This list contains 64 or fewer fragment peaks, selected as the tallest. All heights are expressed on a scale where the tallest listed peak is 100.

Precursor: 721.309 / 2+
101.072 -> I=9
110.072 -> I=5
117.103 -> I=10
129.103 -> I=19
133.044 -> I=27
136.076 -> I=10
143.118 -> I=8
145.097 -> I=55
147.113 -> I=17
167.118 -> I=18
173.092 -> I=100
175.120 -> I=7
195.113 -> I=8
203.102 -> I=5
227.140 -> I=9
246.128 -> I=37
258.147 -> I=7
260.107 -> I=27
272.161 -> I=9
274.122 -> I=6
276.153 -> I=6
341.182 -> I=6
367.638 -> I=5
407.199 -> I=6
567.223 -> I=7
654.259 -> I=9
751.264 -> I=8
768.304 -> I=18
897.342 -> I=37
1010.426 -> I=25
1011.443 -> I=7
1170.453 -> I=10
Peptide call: TAVC[+57.0215]IENSC[+57.0215]MEK
Probability: 0.99
Molecular formula: C56H96N16O22S3; Theoretical neutral mass: 1440.6047 Da; Share of listed intensity explained: 80%; Backbone bonds with an ion: 10 of 11; Protein: Periostin (POSTN, Q15063); Organism: Homo sapiens; Order taken from the database: T1-A2
Fragment matches:
y1-H2O 129.103
immonium C(cam) 133.044
a2 145.097
y1 147.113
b2 173.092
internal C[+57.0215]I-CO 246.128
y2-H2O 258.147
internal VC[+57.0215] 260.107
b3 272.161
internal C[+57.0215]I 274.122
y2 276.153
y3 407.199
y4 567.223
y5 654.259
y6-NH3 751.264
y6 768.304
y7 897.342
y8 1010.426
y9 1170.453

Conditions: The sample material stems from Homo sapiens. Conditions of this sample: material: skin, inner arm (sun-protected); extract: cellular fraction (NaCl/CHAPS). The peptides come from proteins digested with trypsin. The peptides were measured on LTQ Orbitrap Velos.